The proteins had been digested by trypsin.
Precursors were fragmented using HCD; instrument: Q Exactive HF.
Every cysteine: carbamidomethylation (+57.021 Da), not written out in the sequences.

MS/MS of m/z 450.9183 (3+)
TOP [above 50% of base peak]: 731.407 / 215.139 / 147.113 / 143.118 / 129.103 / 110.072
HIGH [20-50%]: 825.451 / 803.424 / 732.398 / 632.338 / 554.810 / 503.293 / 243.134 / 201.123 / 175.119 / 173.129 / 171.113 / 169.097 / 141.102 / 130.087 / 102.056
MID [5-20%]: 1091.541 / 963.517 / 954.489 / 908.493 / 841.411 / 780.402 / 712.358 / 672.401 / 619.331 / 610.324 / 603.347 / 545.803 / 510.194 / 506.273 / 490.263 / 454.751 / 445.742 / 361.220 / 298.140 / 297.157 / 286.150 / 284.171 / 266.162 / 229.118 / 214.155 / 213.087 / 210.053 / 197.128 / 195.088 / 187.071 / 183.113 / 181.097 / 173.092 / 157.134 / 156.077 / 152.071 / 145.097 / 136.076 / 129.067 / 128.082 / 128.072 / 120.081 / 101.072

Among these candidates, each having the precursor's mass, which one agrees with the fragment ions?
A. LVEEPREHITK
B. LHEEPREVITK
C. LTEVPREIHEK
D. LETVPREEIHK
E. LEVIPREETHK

Option D: LETVPREEIHK. Count the b and y ions that match: 2 for A, 2 for B, 6 for C, 9 for D and 5 for E.

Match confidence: high
Assignments: 102.056 is immonium E | 110.072 is immonium H | 129.103 is y(1)-H2O | 130.087 is y(1)-NH3 | 147.113 is y(1) | 215.139 is a(2) | 243.134 is b(2) | 266.162 is y(2)-H2O | 284.171 is y(2) | 445.742 is y(7)-H2O++ | 454.751 is y(7)++ | 545.803 is y(9)-H2O++ | 554.810 is y(9)++ | 610.324 is y(10)-H2O++ | 619.331 is y(10)++ | 825.451 is b(7) | 908.493 is y(7) | 954.489 is b(8)